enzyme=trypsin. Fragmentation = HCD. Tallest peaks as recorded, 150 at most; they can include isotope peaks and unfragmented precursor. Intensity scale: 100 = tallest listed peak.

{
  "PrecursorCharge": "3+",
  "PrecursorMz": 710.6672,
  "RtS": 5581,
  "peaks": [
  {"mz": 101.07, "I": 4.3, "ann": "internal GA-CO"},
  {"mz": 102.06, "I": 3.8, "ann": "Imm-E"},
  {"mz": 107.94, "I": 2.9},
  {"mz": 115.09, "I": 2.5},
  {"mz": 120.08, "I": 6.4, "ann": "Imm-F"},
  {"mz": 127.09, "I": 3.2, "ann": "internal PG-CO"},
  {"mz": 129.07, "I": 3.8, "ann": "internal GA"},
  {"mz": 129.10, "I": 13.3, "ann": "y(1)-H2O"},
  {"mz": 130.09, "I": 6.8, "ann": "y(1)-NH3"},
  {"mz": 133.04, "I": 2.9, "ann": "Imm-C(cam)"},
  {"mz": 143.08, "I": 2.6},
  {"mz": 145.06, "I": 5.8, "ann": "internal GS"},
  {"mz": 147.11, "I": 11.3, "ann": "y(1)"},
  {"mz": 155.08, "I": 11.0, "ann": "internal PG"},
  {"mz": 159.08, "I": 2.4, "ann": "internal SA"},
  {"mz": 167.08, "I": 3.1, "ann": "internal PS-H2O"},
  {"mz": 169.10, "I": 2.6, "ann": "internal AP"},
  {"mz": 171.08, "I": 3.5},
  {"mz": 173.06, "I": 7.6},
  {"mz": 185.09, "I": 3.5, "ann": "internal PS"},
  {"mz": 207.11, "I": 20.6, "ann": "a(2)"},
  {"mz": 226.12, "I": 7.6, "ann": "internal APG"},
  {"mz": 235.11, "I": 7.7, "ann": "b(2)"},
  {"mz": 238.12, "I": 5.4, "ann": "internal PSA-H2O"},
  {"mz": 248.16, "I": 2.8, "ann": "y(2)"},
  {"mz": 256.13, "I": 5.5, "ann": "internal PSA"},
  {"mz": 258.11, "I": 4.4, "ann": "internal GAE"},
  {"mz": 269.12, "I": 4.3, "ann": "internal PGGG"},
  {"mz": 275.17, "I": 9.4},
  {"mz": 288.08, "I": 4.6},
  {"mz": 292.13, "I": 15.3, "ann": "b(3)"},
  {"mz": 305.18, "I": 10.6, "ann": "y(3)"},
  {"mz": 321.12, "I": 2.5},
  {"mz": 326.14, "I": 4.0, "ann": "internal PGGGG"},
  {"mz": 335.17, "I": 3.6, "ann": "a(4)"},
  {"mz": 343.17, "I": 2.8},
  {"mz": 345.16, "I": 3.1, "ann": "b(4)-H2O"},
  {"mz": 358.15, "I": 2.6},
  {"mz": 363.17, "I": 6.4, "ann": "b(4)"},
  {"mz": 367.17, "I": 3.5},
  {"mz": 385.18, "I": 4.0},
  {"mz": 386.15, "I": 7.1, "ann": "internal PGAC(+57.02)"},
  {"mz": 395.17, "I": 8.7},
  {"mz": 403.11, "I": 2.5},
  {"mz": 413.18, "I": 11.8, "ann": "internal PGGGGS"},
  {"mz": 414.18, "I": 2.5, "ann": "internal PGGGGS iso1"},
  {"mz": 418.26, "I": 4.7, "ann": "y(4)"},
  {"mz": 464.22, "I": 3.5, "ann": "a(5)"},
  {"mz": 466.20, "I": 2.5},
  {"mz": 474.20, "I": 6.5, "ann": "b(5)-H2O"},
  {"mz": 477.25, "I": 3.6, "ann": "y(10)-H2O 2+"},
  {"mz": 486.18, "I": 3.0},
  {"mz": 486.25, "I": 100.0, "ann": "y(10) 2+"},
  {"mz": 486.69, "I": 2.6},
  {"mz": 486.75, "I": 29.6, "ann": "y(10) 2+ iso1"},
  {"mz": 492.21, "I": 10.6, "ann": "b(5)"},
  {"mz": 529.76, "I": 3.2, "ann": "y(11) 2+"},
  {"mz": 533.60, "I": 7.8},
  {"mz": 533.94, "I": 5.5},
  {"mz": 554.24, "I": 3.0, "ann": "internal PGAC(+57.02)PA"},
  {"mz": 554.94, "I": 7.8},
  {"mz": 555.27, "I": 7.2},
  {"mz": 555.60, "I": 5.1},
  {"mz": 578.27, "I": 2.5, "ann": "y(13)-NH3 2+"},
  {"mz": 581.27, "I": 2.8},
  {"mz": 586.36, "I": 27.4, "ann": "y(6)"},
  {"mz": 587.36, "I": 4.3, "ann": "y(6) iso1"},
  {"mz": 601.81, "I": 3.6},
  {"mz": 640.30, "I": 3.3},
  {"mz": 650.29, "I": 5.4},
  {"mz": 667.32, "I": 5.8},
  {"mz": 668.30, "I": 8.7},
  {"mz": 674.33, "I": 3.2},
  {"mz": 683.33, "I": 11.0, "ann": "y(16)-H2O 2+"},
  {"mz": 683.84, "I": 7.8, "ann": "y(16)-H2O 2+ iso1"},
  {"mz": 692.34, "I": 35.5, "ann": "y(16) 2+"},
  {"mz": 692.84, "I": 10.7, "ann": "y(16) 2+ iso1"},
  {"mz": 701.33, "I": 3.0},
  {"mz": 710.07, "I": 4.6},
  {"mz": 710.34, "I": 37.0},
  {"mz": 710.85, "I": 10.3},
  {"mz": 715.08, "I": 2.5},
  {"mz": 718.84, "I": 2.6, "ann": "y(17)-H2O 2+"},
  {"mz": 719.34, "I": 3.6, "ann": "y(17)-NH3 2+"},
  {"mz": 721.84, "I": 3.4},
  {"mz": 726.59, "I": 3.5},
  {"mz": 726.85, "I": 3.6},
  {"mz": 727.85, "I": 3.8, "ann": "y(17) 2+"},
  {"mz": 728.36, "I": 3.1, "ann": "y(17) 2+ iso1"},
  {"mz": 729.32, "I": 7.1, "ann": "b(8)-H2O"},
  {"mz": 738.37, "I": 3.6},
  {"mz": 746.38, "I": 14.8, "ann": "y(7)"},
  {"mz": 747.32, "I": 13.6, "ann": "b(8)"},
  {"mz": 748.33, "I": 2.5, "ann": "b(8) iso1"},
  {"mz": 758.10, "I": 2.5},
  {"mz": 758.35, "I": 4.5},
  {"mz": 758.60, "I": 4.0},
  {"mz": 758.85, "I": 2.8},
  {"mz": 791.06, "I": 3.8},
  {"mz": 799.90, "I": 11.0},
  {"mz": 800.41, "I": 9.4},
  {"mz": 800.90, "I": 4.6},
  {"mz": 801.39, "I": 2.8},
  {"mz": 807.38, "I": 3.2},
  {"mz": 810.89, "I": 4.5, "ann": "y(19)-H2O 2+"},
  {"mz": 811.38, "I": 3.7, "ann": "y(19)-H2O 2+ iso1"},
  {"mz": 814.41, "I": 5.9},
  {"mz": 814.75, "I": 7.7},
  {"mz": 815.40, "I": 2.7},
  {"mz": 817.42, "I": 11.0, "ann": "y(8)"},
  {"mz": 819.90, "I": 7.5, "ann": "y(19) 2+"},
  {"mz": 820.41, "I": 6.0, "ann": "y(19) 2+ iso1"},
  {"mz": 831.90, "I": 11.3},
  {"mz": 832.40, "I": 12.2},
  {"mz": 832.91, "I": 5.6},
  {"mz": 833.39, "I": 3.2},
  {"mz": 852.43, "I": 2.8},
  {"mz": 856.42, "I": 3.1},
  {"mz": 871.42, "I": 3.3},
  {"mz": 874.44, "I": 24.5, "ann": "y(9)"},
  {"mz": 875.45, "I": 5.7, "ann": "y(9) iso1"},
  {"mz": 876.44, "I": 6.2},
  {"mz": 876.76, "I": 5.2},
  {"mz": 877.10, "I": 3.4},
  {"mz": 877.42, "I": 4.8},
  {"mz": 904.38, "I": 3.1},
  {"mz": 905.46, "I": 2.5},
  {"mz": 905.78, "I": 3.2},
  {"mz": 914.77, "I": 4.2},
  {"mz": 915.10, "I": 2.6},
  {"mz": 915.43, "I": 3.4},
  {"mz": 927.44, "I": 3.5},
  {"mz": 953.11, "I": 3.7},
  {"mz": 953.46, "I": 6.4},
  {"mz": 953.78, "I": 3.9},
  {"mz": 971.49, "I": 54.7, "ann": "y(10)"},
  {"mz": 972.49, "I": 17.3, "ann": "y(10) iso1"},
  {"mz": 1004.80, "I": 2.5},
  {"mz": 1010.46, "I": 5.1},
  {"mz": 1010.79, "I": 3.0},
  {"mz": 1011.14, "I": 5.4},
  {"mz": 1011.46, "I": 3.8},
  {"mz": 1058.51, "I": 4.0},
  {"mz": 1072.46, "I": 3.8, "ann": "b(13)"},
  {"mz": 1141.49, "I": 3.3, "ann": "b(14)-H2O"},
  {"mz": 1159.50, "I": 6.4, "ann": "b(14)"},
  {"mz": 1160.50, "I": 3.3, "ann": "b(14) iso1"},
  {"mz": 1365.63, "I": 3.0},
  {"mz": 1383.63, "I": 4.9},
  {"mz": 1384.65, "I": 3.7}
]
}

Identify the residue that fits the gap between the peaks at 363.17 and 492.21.
gap=129.04; residue=glutamate (E); residue mass=129.04

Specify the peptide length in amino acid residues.
Peptide length = 24 residues.

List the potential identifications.
SFGAEPSAPGGGGSPGAC(+57.02)PALGTK
ID confidence: 99%
Lower-ranked matches: none found

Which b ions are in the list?
b2, b3, b4, b5, b8, b13 and b14.

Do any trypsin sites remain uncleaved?
None were missed.